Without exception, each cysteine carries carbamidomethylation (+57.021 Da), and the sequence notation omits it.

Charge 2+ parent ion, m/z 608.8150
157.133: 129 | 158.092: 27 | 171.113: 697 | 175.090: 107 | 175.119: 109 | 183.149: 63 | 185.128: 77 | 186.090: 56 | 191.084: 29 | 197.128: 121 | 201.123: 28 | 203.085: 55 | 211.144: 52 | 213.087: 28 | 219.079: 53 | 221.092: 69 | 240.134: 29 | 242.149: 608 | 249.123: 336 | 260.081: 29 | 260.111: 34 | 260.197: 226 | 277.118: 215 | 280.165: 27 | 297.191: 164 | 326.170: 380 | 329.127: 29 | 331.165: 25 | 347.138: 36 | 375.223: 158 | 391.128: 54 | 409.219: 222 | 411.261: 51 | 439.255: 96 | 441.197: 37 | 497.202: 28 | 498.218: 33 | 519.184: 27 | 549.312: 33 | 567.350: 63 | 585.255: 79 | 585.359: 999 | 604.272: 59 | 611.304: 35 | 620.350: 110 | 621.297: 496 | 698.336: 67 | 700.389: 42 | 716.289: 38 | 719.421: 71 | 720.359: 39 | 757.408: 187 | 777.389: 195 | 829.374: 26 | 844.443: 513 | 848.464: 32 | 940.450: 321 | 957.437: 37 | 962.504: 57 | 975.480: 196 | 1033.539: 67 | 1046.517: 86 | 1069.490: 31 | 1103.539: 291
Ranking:
#1 IGAMSGDPLDLK: confident
Calculated monoisotopic mass: 1215.6169 Da
Mass error: -1.2 ppm
Explained intensity: 58%
Source protein: Microcystinase C (SPO1209, Q5LU49)
Protein positions: 356-367
Taxon: Ruegeria pomeroyi
Observed mass: 1215.615 Da
Residues the ladder does not order: P8-L9, L11-K12
Assigned peaks:
157.133: 129 [n/a] | 158.092: 27 [n/a] | 171.113: 697 [b2] | 175.090: 107 [AM-CO internal] | 175.119: 109 [n/a] | 183.149: 63 [PL-CO internal] | 185.128: 77 [n/a] | 186.090: 56 [n/a] | 191.084: 29 [MS-CO internal] | 197.128: 121 [n/a] | 201.123: 28 [n/a] | 203.085: 55 [AM internal] | 211.144: 52 [PL internal] | 213.087: 28 [DP internal] | 219.079: 53 [MS internal] | 221.092: 69 [n/a] | 240.134: 29 [n/a] | 242.149: 608 [b3] | 249.123: 336 [n/a] | 260.081: 29 [n/a] | 260.111: 34 [n/a] | 260.197: 226 [y2] | 277.118: 215 [n/a] | 280.165: 27 [n/a] | 297.191: 164 [n/a] | 326.170: 380 [DPL internal] | 329.127: 29 [n/a] | 331.165: 25 [n/a] | 347.138: 36 [GAMS internal] | 375.223: 158 [y3] | 391.128: 54 [MSGD internal] | 409.219: 222 [n/a] | 411.261: 51 [n/a] | 439.255: 96 [PLDL internal] | 441.197: 37 [DPLD internal] | 497.202: 28 [n/a] | 498.218: 33 [n/a] | 519.184: 27 [n/a] | 549.312: 33 [n/a] | 567.350: 63 [y5-H2O] | 585.255: 79 [n/a] | 585.359: 999 [y5] | 604.272: 59 [n/a] | 611.304: 35 [n/a] | 620.350: 110 [n/a] | 621.297: 496 [n/a] | 698.336: 67 [n/a] | 700.389: 42 [y6] | 716.289: 38 [n/a] | 719.421: 71 [n/a] | 720.359: 39 [n/a] | 757.408: 187 [y7] | 777.389: 195 [n/a] | 829.374: 26 [n/a] | 844.443: 513 [y8] | 848.464: 32 [n/a] | 940.450: 321 [n/a] | 957.437: 37 [b10] | 962.504: 57 [n/a] | 975.480: 196 [y9] | 1033.539: 67 [n/a] | 1046.517: 86 [y10] | 1069.490: 31 [n/a] | 1103.539: 291 [y11]
Likely also present: FEYGVPDSFR, charge 2, m/z 608.79; its peaks: y1 175.12, b2 277.12, y3 409.22, b4 497.20, y5 621.30, y7 777.39, y8 940.45, y9 1069.49

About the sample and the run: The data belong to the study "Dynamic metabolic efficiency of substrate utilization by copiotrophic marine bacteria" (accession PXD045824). Organisms in this study: Alteromonas macleodii and Ruegeria pomeroyi DSS-3. Sample conditions: strain: DSS-3; material: cells; medium: acetate. Proteins were subjected to digestion with trypsin. Mass spectrometer: Orbitrap Fusion.